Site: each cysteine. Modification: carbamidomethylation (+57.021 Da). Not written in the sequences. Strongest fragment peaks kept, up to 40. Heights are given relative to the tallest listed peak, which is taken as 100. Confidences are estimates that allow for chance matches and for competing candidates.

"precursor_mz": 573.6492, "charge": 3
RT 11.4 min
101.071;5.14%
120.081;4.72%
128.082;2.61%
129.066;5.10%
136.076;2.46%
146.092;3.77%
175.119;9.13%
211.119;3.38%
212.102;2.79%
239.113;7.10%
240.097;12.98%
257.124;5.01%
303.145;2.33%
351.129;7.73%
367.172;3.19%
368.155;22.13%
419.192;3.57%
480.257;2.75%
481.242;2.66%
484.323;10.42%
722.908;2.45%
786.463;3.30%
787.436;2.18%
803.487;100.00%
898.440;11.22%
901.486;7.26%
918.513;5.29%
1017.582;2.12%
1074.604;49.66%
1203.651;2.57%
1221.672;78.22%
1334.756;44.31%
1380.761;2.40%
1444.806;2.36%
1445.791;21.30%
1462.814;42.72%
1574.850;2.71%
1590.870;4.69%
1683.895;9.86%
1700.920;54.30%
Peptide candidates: {"QQQLFGVDYRPVLR": "very strong, 99%"}
Mods: none | Molecular formula: C78H123N23O21 | Mass error: -0.4 ppm | Precursor neutral mass: 1717.926 Da | Residues whose order the peaks leave open: Y9-R10, P11-L13
Assignments:
a1: 101.07
imm. F: 120.08
imm. Y: 136.08
y1: 175.12
b2-18: 239.11
b2-17: 240.10
b2: 257.12
b3-18: 367.17
b3-17: 368.16
internal FGVD: 419.19
b4-18: 480.26
b4-17: 481.24
y4: 484.32
y12-18^2: 722.91
y6-17: 786.46
y6: 803.49
b8-18: 898.44
y7-17: 901.49
y7: 918.51
y8: 1017.58
y9: 1074.60
y10-18: 1203.65
y10: 1221.67
y11: 1334.76
y12-18: 1444.81
y12-17: 1445.79
y12: 1462.81
y13: 1590.87

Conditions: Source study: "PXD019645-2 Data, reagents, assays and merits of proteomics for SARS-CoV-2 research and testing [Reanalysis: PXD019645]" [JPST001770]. Protease: trypsin. Tandem mass spectra were obtained on Orbitrap Fusion Lumos.